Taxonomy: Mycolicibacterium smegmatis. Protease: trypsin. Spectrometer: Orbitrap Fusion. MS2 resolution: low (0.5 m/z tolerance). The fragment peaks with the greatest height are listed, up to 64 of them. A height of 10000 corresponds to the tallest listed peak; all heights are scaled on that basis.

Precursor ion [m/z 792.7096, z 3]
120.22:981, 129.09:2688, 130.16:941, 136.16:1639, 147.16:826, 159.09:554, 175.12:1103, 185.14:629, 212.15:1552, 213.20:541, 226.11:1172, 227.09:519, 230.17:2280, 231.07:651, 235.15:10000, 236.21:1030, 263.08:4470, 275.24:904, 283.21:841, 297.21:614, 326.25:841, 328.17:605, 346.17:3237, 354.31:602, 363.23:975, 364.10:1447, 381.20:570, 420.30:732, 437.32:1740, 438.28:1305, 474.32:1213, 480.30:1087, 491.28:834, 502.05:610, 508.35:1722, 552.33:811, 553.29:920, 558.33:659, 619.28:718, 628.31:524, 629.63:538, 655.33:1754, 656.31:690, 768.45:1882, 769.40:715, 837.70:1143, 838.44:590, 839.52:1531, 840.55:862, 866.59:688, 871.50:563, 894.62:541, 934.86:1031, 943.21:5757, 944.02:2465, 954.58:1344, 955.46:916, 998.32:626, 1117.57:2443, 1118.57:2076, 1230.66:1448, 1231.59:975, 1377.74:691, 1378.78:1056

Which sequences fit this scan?
DFTQPGGPQAFIYDASENYKK
Estimated probability: 99%
Other contenders: none close

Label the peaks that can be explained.
- y_1, 147.16
- y_2, 275.24
- y_3, 438.28
- y_4, 552.33
- y_6, 768.45
- y_7, 839.52
- y_8, 954.58
- y_9, 1117.57
- y_10, 1230.66
- y_11, 1377.74
- y_14 2+, 837.70
- y_16 2+, 894.62
- y_17 2+, 943.21
- b_2, 263.08
- b_3, 364.10
- b_3-H2O, 346.17
- b_4-H2O, 474.32
- b_6-H2O, 628.31
- b_10-H2O 2+, 491.28
- a_2, 235.15
- immonium F, 120.22
- immonium Y, 136.16
- y_7 iso1, 840.55
- y_8 iso1, 955.46
- y_9 iso1, 1118.57
- y_10 iso1, 1231.59

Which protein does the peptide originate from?
Aconitate hydratase A (acnA, A0QX20), residues 785 to 805.